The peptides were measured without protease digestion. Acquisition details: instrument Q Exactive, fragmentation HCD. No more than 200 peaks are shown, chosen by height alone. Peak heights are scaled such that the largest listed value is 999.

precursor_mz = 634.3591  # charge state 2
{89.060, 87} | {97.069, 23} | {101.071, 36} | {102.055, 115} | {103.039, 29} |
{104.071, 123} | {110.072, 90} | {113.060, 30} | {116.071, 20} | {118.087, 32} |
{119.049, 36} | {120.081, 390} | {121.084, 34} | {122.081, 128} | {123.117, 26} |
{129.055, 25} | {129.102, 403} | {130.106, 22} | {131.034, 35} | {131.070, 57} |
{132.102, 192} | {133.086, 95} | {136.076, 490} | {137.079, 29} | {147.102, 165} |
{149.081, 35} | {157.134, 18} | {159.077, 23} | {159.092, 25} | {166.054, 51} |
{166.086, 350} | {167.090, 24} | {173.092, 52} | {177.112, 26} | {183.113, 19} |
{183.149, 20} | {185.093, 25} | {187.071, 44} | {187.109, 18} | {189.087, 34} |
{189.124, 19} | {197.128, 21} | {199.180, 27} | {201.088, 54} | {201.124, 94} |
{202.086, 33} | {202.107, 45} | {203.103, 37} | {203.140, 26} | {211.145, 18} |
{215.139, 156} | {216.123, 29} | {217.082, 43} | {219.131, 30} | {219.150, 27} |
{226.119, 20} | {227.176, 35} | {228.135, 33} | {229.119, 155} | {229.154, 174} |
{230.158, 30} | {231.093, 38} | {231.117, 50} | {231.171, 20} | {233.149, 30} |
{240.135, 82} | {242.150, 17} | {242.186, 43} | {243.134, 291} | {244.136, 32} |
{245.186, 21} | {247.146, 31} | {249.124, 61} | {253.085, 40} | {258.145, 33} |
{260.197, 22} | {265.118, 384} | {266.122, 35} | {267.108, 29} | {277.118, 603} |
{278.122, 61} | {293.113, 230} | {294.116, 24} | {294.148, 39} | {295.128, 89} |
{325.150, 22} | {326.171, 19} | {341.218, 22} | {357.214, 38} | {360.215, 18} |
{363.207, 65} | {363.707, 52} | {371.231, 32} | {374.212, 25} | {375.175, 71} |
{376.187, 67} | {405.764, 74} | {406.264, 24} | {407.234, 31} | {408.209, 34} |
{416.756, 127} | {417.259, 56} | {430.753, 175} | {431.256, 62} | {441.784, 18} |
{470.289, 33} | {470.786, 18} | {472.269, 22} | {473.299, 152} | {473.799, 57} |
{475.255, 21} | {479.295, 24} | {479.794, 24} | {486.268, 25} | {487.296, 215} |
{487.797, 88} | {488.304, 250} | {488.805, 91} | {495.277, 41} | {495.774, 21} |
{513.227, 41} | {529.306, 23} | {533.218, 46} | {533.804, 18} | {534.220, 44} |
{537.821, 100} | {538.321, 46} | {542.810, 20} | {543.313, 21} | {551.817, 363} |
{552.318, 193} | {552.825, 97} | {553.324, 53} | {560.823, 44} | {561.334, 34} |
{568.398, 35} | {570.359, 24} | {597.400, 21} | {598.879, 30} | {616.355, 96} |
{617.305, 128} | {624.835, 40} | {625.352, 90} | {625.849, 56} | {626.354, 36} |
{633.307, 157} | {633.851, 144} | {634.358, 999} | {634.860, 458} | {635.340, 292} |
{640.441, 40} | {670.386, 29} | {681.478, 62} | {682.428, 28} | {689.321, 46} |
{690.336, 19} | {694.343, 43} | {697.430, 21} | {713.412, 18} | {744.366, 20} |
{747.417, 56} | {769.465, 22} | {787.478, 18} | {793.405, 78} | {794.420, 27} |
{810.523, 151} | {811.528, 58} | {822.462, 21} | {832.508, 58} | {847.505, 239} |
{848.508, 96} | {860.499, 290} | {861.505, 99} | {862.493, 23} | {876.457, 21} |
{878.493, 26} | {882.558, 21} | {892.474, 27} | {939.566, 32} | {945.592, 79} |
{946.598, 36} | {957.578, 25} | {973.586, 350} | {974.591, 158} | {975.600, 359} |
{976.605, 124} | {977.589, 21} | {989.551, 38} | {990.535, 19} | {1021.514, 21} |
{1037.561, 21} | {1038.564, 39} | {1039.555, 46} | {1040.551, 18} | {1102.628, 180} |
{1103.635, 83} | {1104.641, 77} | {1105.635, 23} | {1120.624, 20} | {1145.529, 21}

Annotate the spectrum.
| m/z | ion |
|---|---|
| 166.086 | y1 +F |
| 295.128 | y2 +E |
| 408.209 | y3 +I |
| 847.505 | y7 |
| 975.600 | y8 +K |
| 488.304 | y8 2+ |
| 293.113 | b2 +YE |
| 747.417 | b6 |
| 374.212 | b6 2+ |
| 860.499 | b7 +I |
| 430.753 | b7 2+ |
| 973.586 | b8 +I |
| 487.296 | b8 2+ |
| 1102.628 | b9 +E |
| 551.817 | b9 2+ |
| 277.118 | y2-H2O |
| 479.295 | y8-H2O 2+ |
| 479.794 | y8-NH3 2+ |
| 617.305 | b5-NH3 |
| 542.810 | b9-H2O 2+ |
| 265.118 | a2 |
| 832.508 | a7 |
| 945.592 | a8 |
| 625.352 | prec-H2O 2+ |
| 634.358 | prec 2+ |
| 199.180 | internal LI-CO |
| 215.139 | internal IE-CO |
| 227.176 | internal LI |
| 240.135 | internal EK-H2O |
| 243.134 | internal IE |
| 258.145 | internal EK |
| 102.055 | Imm-E |
| 120.081 | Imm-F |
| 136.076 | Imm-Y |
| 121.084 | Imm-F M+1 |
| 137.079 | Imm-Y M+1 |
| 167.090 | y1 M+1 |
| 244.136 | internal IE M+1 |
| 266.122 | a2 M+1 |
| 278.122 | y2-H2O M+1 |
| 294.116 | b2 M+1 |
| 431.256 | b7 2+ M+1 |
| 487.797 | b8 2+ M+1 |
| 488.805 | y8 2+ M+1 |
| 543.313 | b9-H2O 2+ M+1 |
| 552.318 | b9 2+ M+1 |
| 552.825 | b9 2+ M+2 |
| 553.324 | b9 2+ M+3 |
| 625.849 | prec-H2O 2+ M+1 |
| 626.354 | prec-H2O 2+ M+2 |
| 634.860 | prec 2+ M+1 |
| 848.508 | y7 M+1 |
| 861.505 | b7 M+1 |
| 946.598 | a8 M+1 |
| 974.591 | b8 M+1 |
| 976.605 | y8 M+1 |
| 1103.635 | b9 M+1 |
| 1104.641 | b9 M+2 |
| 1105.635 | b9 M+3 |

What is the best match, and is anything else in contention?
  YEKGRLIIEF, probability 0.99

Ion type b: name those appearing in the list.
b2, b6, b7, b8 and b9.

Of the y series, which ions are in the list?
y1, y2, y3, y7 and y8.

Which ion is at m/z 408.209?
Peak m/z 408.209 -> y3: the last 3 residues (IEF), charge 1+.

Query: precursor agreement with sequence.
Calculated m/z 634.3559 implies an error of +5.1 ppm.